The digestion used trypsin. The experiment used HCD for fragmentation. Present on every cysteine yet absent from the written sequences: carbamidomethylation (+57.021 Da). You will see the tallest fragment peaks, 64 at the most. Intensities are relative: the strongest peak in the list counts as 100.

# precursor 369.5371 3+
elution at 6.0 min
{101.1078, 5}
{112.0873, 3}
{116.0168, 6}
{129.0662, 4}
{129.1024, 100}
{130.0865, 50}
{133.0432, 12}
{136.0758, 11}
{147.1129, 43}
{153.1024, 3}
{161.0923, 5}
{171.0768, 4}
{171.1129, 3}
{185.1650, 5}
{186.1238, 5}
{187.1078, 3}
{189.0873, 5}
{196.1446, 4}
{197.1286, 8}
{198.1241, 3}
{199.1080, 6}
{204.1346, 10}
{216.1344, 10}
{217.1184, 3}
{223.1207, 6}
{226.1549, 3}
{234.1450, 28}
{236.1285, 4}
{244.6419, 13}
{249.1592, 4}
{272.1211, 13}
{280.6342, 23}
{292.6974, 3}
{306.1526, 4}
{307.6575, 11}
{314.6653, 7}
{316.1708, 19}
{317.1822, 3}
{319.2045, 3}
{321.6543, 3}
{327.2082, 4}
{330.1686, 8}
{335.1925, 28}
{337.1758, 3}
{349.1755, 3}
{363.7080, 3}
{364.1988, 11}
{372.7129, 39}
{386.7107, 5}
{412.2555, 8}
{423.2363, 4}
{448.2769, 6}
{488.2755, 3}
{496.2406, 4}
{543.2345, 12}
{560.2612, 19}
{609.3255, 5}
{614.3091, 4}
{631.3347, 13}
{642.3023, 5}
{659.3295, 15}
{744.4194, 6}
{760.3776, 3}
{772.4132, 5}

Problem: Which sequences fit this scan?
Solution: CKRDVITSK
Match confidence: secure

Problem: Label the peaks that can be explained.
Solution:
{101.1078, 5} immonium K
{112.0873, 3} immonium R-NH3
{116.0168, 6} ?
{129.0662, 4} ?
{129.1024, 100} y1-H2O
{130.0865, 50} y1-NH3
{133.0432, 12} a1
{136.0758, 11} ?
{147.1129, 43} y1
{153.1024, 3} ?
{161.0923, 5} internal TS-CO
{171.0768, 4} internal TS-H2O
{171.1129, 3} ?
{185.1650, 5} ?
{186.1238, 5} ?
{187.1078, 3} ?
{189.0873, 5} internal TS
{196.1446, 4} ?
{197.1286, 8} ?
{198.1241, 3} ?
{199.1080, 6} ?
{204.1346, 10} ?
{216.1344, 10} y2-H2O
{217.1184, 3} y2-NH3
{223.1207, 6} b3++
{226.1549, 3} ?
{234.1450, 28} y2
{236.1285, 4} ?
{244.6419, 13} ?
{249.1592, 4} ?
{272.1211, 13} b4-NH3++
{280.6342, 23} b4++
{292.6974, 3} ?
{306.1526, 4} ?
{307.6575, 11} ?
{314.6653, 7} ?
{316.1708, 19} ?
{317.1822, 3} y3-H2O
{319.2045, 3} ?
{321.6543, 3} b5-NH3++
{327.2082, 4} ?
{330.1686, 8} b5++
{335.1925, 28} y3
{337.1758, 3} ?
{349.1755, 3} ?
{363.7080, 3} ?
{364.1988, 11} ?
{372.7129, 39} ?
{386.7107, 5} b6++
{412.2555, 8} ?
{423.2363, 4} ?
{448.2769, 6} y4
{488.2755, 3} ?
{496.2406, 4} ?
{543.2345, 12} b4-NH3
{560.2612, 19} b4
{609.3255, 5} ?
{614.3091, 4} ?
{631.3347, 13} a5
{642.3023, 5} b5-NH3
{659.3295, 15} b5
{744.4194, 6} a6
{760.3776, 3} ?
{772.4132, 5} b6

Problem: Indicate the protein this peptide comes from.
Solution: Sulfotransferase 1B1 (Sult1b1, Q9QWG7), residues 70 to 78.

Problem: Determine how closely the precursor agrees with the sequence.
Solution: The theoretical value, m/z 369.5377, yields a relative error of -1.7 ppm.

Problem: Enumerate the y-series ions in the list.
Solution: y1, y2, y3 and y4.